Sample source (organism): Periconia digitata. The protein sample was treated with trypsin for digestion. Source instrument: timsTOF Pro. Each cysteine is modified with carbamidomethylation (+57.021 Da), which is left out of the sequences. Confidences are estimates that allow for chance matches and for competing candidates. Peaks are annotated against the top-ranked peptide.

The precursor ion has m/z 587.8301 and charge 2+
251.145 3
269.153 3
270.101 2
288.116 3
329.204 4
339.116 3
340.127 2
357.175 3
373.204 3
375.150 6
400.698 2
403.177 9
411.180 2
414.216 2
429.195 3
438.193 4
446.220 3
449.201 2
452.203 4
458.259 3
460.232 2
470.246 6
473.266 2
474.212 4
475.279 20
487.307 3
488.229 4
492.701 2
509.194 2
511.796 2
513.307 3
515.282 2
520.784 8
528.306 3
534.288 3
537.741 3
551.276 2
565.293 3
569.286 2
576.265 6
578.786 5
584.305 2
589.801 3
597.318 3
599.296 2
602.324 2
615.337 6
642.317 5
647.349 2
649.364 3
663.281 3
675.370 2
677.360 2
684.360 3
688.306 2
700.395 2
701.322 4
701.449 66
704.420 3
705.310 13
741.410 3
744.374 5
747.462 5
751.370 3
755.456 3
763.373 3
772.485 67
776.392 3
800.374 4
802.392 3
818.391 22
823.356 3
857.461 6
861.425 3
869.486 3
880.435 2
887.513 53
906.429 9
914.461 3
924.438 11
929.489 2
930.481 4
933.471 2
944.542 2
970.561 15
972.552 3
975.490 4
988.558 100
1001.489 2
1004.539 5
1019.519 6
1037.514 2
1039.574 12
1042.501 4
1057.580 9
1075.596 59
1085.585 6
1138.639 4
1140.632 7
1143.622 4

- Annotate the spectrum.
  internal TDA: 288.116
internal STDA: 375.150
b4: 403.177
a5: 446.220
y4-17: 458.259
b5: 474.212
y4: 475.279
b6-18: 569.286
b7: 700.395
y6: 701.449
y7-17: 755.456
y7: 772.485
y8-18: 869.486
y8: 887.513
y9-18: 970.561
y9: 988.558
y10-18: 1057.580
y10: 1075.596

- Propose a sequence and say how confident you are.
  1) VSTDALITNIK (0.99)

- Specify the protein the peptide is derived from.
  Vacuolar protein sorting-associated protein (PDIGIT_LOCUS3501, A0A9W4U7I2), residues 2852 to 2862.

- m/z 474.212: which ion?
  m/z 474.212 corresponds to b5, i.e. the first 5 residues (VSTDA), charge 1+.

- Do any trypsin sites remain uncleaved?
  Zero missed sites.

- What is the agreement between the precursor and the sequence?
  -12.6 ppm, based on a calculated m/z of 587.8375.